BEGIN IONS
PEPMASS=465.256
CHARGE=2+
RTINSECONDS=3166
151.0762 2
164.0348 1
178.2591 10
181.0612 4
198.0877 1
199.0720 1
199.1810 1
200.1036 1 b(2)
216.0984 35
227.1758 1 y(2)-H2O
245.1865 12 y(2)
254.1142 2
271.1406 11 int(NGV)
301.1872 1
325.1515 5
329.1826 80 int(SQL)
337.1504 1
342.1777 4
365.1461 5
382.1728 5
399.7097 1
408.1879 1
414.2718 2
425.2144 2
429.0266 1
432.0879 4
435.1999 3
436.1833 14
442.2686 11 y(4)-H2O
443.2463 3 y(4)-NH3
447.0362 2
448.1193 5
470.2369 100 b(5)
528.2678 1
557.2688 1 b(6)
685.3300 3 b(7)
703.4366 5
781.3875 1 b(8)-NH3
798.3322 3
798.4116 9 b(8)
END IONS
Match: AQNGVSQLI (0.95)
Monoisotopic mass: 928.4978 Da | Matched intensity: 66% | Bonds covered: 5 of 8 | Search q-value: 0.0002 | Organism: Homo sapiens

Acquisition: The sample derives from Homo sapiens. Recorded for this sample: material: brain tumor tissue; clinical group: medulloblastoma; extract: HLA class I immunoprecipitation (W6/32). The samples were not digested with a protease. Fragment spectra were generated by CID and measured on Orbitrap Fusion Lumos.